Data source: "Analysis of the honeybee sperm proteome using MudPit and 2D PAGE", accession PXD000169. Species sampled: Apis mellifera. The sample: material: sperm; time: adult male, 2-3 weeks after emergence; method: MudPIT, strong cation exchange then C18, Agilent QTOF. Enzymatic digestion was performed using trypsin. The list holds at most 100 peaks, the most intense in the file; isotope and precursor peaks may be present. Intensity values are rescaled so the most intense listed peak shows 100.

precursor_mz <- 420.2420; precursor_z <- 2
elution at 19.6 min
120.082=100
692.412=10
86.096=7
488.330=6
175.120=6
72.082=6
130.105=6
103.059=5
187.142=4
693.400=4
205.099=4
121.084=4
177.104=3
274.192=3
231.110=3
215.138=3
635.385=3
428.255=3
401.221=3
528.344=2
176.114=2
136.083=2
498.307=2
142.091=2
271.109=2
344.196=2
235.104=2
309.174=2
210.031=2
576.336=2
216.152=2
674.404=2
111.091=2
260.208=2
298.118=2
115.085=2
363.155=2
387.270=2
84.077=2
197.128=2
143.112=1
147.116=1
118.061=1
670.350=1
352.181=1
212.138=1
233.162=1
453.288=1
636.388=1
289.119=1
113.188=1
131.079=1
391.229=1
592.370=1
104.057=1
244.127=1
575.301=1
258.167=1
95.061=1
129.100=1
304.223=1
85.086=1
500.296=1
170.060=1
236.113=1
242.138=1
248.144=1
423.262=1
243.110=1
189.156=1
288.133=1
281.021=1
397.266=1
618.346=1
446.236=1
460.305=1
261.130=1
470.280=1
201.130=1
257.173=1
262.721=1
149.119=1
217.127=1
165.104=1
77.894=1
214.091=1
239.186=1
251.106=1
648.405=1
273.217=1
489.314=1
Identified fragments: 175.120 = y(1) +R | 274.192 = y(2) +V | 387.270 = y(3) +L | 488.330 = y(4) +T | 635.385 = y(5) +F | 692.412 = y(6) +G | 205.099 = b(2) +FG | 352.181 = b(3) +F | 618.346 = y(5)-NH3 | 674.404 = y(6)-H2O | 177.104 = a(2) | 187.142 = internal TL-CO | 197.128 = internal TL-H2O | 215.138 = internal TL | 72.082 = imm. V | 86.096 = imm. L/I | 120.082 = imm. F | 121.084 = imm. F 13C | 636.388 = y(5) 13C
Possible sequences:
1) FGFTLVR | 99%
PTMs: none
Theoretical neutral mass: 838.4701 Da
Share of listed intensity explained: 64%
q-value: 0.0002
Protein's organism: Apis mellifera
Precursor neutral mass: 838.469 Da
Peptide ends: one end was not made by the enzyme
Order taken from the database: none